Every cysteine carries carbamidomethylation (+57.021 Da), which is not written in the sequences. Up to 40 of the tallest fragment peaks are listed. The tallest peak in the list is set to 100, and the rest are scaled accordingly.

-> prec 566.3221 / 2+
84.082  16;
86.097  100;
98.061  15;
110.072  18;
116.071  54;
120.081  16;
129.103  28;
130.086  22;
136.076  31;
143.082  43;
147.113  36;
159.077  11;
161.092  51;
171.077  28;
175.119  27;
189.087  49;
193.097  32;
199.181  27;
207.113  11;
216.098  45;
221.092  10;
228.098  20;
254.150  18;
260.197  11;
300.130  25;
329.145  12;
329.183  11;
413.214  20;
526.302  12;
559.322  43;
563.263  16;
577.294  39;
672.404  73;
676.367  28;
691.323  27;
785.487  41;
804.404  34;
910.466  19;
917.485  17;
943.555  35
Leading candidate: STGTLLNNAIK
Estimated probability: 99%
Other possibilities: none close
Molecular formula: C48H86N14O17
Monoisotopic mass: 1130.6295 Da
Precursor error: +0.1 ppm
Protein: Alpha-2-macroglobulin (A2M, Q7SIH1)
Position in protein: 1119-1129
Organism: Bos taurus
Observed mass: 1130.630 Da
Stretches of unproven order: S1-T2, G3-T4, N7-A9
Peak identities: 147.113 [y1] | 260.197 [y2] | 559.322 [y5] | 672.404 [y6] | 785.487 [y7] | 943.555 [y9] | 189.087 [b2] | 129.103 [y1-H2O] | 130.086 [y1-NH3] | 171.077 [b2-H2O] | 228.098 [b3-H2O] | 329.145 [b4-H2O] | 161.092 [a2] | 159.077 [int(TG)] | 300.130 [int(NNA)] | 413.214 [int(LNNA)] | 84.082 [immonium K-NH3] | 86.097 [immonium L/I]

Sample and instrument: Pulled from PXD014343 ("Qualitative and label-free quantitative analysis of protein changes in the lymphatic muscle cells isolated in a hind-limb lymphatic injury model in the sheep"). Species: Ovis aries. Conditions of this sample: material: primary lymphatic muscle cells (cultured); medium: DMEM high glucose with 10% fetal bovine serum; pooling: cells pooled from three sheep by leg of origin. Proteins were proteolysed with trypsin. The instrument used was Q Exactive.